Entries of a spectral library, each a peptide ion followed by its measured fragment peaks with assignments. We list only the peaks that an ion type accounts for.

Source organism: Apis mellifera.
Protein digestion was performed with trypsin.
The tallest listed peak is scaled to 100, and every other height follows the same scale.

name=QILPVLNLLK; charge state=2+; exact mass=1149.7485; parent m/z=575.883
    m/z 70.065 RelativeIntensity 95 assignment imm. P
    m/z 72.082 RelativeIntensity 49 assignment imm. V
    m/z 84.044 RelativeIntensity 11 assignment imm. Q-NH3
    m/z 86.098 RelativeIntensity 100 assignment imm. L/I
    m/z 101.070 RelativeIntensity 8 assignment a1
    m/z 169.131 RelativeIntensity 38 assignment PV-CO internal
    m/z 197.130 RelativeIntensity 14 assignment PV internal
    m/z 214.156 RelativeIntensity 59 assignment a2
    m/z 224.140 RelativeIntensity 29 assignment b2-H2O
    m/z 260.197 RelativeIntensity 16 assignment y2
    m/z 310.213 RelativeIntensity 18 assignment LPV internal
    m/z 337.219 RelativeIntensity 22 assignment b3-H2O
    m/z 373.278 RelativeIntensity 22 assignment y3
    m/z 424.258 RelativeIntensity 41 assignment PVLN internal
    m/z 487.319 RelativeIntensity 33 assignment y4
    m/z 537.339 RelativeIntensity 16 assignment PVLNL internal
    m/z 600.421 RelativeIntensity 28 assignment y5
    m/z 650.411 RelativeIntensity 14 assignment PVLNLL internal
    m/z 699.463 RelativeIntensity 15 assignment y6
    m/z 761.482 RelativeIntensity 7 assignment b7-NH3
    m/z 779.514 RelativeIntensity 38 assignment y7-NH3
    m/z 796.525 RelativeIntensity 79 assignment y7
    m/z 797.518 RelativeIntensity 10 assignment y7 13C
    m/z 873.547 RelativeIntensity 7 assignment b8-H2O
    m/z 891.578 RelativeIntensity 9 assignment b8
END
Estimated confidence: 99%

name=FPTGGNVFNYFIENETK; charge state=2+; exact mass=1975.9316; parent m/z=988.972
    m/z 72.085 RelativeIntensity 58 assignment imm. V
    m/z 120.083 RelativeIntensity 64 assignment imm. F
    m/z 217.145 RelativeIntensity 29 assignment a2
    m/z 245.130 RelativeIntensity 82 assignment b2
    m/z 248.161 RelativeIntensity 41 assignment y2
    m/z 359.202 RelativeIntensity 32 assignment y3-H2O
    m/z 491.262 RelativeIntensity 33 assignment y4
    m/z 620.282 RelativeIntensity 72 assignment y5
    m/z 733.392 RelativeIntensity 39 assignment y6
    m/z 880.457 RelativeIntensity 29 assignment y7
    m/z 1043.520 RelativeIntensity 30 assignment y8
    m/z 1157.565 RelativeIntensity 30 assignment y9
    m/z 1244.607 RelativeIntensity 39 assignment b11
    m/z 1304.601 RelativeIntensity 100 assignment y10
    m/z 1517.778 RelativeIntensity 28 assignment y12
    m/z 1732.779 RelativeIntensity 24 assignment y15
END
Estimated confidence: 99%

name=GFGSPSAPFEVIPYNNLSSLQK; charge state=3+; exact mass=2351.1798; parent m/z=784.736
    m/z 70.067 RelativeIntensity 45 assignment imm. P
    m/z 72.082 RelativeIntensity 34 assignment imm. V
    m/z 86.098 RelativeIntensity 100 assignment imm. L/I
    m/z 101.072 RelativeIntensity 5 assignment imm. Q
    m/z 102.056 RelativeIntensity 6 assignment imm. E
    m/z 120.082 RelativeIntensity 25 assignment imm. F
    m/z 129.103 RelativeIntensity 7 assignment y1-H2O
    m/z 130.089 RelativeIntensity 5 assignment y1-NH3
    m/z 136.075 RelativeIntensity 9 assignment imm. Y
    m/z 145.061 RelativeIntensity 5 assignment GS internal
    m/z 147.113 RelativeIntensity 8 assignment y1
    m/z 177.103 RelativeIntensity 30 assignment a2
    m/z 205.097 RelativeIntensity 18 assignment b2
    m/z 217.133 RelativeIntensity 10 assignment PF-CO internal
    m/z 229.097 RelativeIntensity 7 assignment NN internal
    m/z 233.131 RelativeIntensity 34 assignment PY-CO internal
    m/z 238.120 RelativeIntensity 8 assignment PSA-H2O internal
    m/z 245.132 RelativeIntensity 12 assignment PF internal
    m/z 256.128 RelativeIntensity 6 assignment PSA internal
    m/z 257.160 RelativeIntensity 8 assignment y2-H2O
    m/z 258.146 RelativeIntensity 12 assignment y2-NH3
    m/z 261.124 RelativeIntensity 15 assignment PY internal
    m/z 262.122 RelativeIntensity 6 assignment b3
    m/z 275.172 RelativeIntensity 7 assignment y2
    m/z 342.176 RelativeIntensity 4 assignment NNL internal
    m/z 349.154 RelativeIntensity 7 assignment b4
    m/z 374.173 RelativeIntensity 27 assignment PFE internal
    m/z 375.167 RelativeIntensity 15 assignment PYN internal
    m/z 388.255 RelativeIntensity 4 assignment y3
    m/z 473.241 RelativeIntensity 25 assignment PFEV internal
    m/z 475.288 RelativeIntensity 11 assignment y4
    m/z 489.211 RelativeIntensity 13 assignment PYNN internal
    m/z 562.321 RelativeIntensity 26 assignment y5
    m/z 582.308 RelativeIntensity 24 assignment y10++
    m/z 602.296 RelativeIntensity 12 assignment PYNNL internal
    m/z 604.272 RelativeIntensity 12 assignment b7
    m/z 629.292 RelativeIntensity 10 assignment PSAPFE internal
    m/z 675.398 RelativeIntensity 10 assignment y6
    m/z 789.447 RelativeIntensity 8 assignment y7
    m/z 886.468 RelativeIntensity 4 assignment y8-NH3
    m/z 903.490 RelativeIntensity 22 assignment y8
    m/z 959.425 RelativeIntensity 10 assignment b10-H2O
    m/z 977.440 RelativeIntensity 16 assignment b10
    m/z 1058.494 RelativeIntensity 10 assignment b11-H2O
    m/z 1066.550 RelativeIntensity 11 assignment y9
    m/z 1076.502 RelativeIntensity 11 assignment b11
    m/z 1146.577 RelativeIntensity 7 assignment y10-NH3
    m/z 1163.605 RelativeIntensity 62 assignment y10
END
Estimated confidence: 99%

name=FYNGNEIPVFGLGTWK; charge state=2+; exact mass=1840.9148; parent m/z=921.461
    m/z 120.080 RelativeIntensity 7 assignment imm. F
    m/z 159.092 RelativeIntensity 8 assignment imm. W
    m/z 272.157 RelativeIntensity 9 assignment LGT internal
    m/z 283.142 RelativeIntensity 22 assignment a2
    m/z 311.128 RelativeIntensity 15 assignment b2
    m/z 415.155 RelativeIntensity 11 assignment NGNE internal
    m/z 491.264 RelativeIntensity 36 assignment y4
    m/z 571.326 RelativeIntensity 11 assignment PVFGLG internal
    m/z 604.341 RelativeIntensity 18 assignment y5
    m/z 661.363 RelativeIntensity 15 assignment y6
    m/z 708.256 RelativeIntensity 16 assignment b6-NH3
    m/z 725.288 RelativeIntensity 19 assignment b6
    m/z 808.438 RelativeIntensity 7 assignment y7
    m/z 821.345 RelativeIntensity 11 assignment b7-NH3
    m/z 907.484 RelativeIntensity 7 assignment y8
    m/z 1004.543 RelativeIntensity 100 assignment y9
    m/z 1117.661 RelativeIntensity 21 assignment y10
    m/z 1246.704 RelativeIntensity 8 assignment y11
END
Estimated confidence: 99%

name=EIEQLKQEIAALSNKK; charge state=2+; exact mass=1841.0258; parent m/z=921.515
    m/z 86.096 RelativeIntensity 50 assignment imm. L/I
    m/z 130.089 RelativeIntensity 29 assignment y1-NH3
    m/z 215.135 RelativeIntensity 59 assignment a2
    m/z 275.214 RelativeIntensity 47 assignment y2
    m/z 354.179 RelativeIntensity 27 assignment b3-H2O
    m/z 371.191 RelativeIntensity 44 assignment IEQ internal
    m/z 372.223 RelativeIntensity 27 assignment y3-NH3
    m/z 472.248 RelativeIntensity 21 assignment a4
    m/z 476.285 RelativeIntensity 40 assignment y4
    m/z 482.225 RelativeIntensity 21 assignment b4-H2O
    m/z 500.237 RelativeIntensity 56 assignment b4
    m/z 660.397 RelativeIntensity 82 assignment y6
    m/z 727.426 RelativeIntensity 30 assignment b13++
    m/z 731.431 RelativeIntensity 87 assignment y7
    m/z 912.517 RelativeIntensity 60 assignment p-H2O++
    m/z 1083.630 RelativeIntensity 23 assignment y10-H2O
    m/z 1101.624 RelativeIntensity 100 assignment y10
    m/z 1182.652 RelativeIntensity 22 assignment b10
    m/z 1229.734 RelativeIntensity 38 assignment y11
    m/z 1567.804 RelativeIntensity 46 assignment b14
END
Estimated confidence: 99%